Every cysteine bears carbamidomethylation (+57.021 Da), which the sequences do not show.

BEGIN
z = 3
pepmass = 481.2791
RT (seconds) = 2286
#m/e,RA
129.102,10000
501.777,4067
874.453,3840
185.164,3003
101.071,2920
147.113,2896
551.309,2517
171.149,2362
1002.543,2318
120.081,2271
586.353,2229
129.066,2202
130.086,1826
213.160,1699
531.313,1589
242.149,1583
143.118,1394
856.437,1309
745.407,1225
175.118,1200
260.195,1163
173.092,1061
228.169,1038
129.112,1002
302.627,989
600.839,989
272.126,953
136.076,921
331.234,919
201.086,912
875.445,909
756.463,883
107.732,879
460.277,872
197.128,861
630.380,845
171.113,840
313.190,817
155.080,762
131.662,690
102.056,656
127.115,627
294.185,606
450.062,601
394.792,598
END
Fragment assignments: y1-H2O (129.102); y9++ (501.777); y8 (874.453); internal IV-CO (185.164); a2 (101.071); y1 (147.113); y10++ (551.309); y9 (1002.543); b2 (129.066); y1-NH3 (130.086); internal IV (213.160); y5 (531.313); b3 (242.149); internal VA-CO (143.118); y8-H2O (856.437); y7 (745.407); y2 (260.195); internal AE-CO (173.092); internal VK (228.169); y11++ (600.839); y3 (331.234); internal AE (201.086); y4 (460.277); y6 (630.380); internal VA (171.113); immonium E (102.056)
Sequence: GAIVVKEDVAEAIK (99%)
PTMs: none
Elemental formula: C64H112N16O21
Monoisotopic mass: 1440.8188 Da
Explained intensity: 73%
Protein: Formate dehydrogenase (ASPBRDRAFT_132104, A0A1L9UBY3)
Protein's organism: Aspergillus brasiliensis
Measured neutral mass: 1440.815 Da
Residues the ladder does not order: G1-A2

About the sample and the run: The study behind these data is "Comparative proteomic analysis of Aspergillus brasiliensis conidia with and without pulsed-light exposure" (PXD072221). The sample was sourced from Aspergillus brasiliensis CBS 101740. Experimental condition: strain: CBS 101740; material: conidia; treatment: pulsed light; dose: 1.24 J/cm2. The peptides come from proteins digested with trypsin. Mass spectrometer used: Q Exactive HF.